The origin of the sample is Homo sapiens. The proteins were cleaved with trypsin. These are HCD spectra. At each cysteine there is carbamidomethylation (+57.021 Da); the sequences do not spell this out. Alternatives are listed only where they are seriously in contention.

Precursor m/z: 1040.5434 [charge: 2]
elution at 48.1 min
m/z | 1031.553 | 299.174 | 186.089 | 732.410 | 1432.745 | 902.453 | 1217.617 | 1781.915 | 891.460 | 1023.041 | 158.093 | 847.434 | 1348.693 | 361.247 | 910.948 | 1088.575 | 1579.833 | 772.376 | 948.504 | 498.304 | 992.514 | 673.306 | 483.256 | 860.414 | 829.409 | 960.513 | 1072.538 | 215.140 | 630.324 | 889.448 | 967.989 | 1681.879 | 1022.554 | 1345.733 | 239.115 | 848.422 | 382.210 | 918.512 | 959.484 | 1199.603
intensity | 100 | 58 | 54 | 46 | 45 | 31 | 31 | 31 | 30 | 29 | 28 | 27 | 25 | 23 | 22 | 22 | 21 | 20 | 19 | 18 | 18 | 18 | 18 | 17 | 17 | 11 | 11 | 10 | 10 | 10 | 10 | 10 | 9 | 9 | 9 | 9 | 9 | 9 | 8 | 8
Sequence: NAITTFSKEQLDSFHTLK (0.99)
Mods: none
Calculated monoisotopic mass: 2079.0637 Da
Error: +4.1 ppm
Intensity explained: 79%
Backbone bonds with an ion: 13 of 17
Neutral mass: 2079.072 Da
Residues whose order the peaks leave open: N1-A2, S13-F14, L17-K18
Annotation: 361.247 [y3] | 498.304 [y4] | 732.410 [y6] | 847.434 [y7] | 960.513 [y8] | 1088.575 [y9] | 1217.617 [y10] | 1345.733 [y11] | 1432.745 [y12] | 1579.833 [y13] | 1781.915 [y15] | 891.460 [y15++] | 186.089 [b2] | 299.174 [b3] | 992.514 [b9] | 1348.693 [b12] | 860.414 [b15++] | 910.948 [b16++] | 829.409 [y7-H2O] | 1199.603 [y10-H2O] | 382.210 [b4-H2O] | 483.256 [b5-H2O] | 630.324 [b6-H2O] | 158.093 [a2] | 1031.553 [parent-H2O++] | 215.140 [int(IT)] | 239.115 [int(HT)]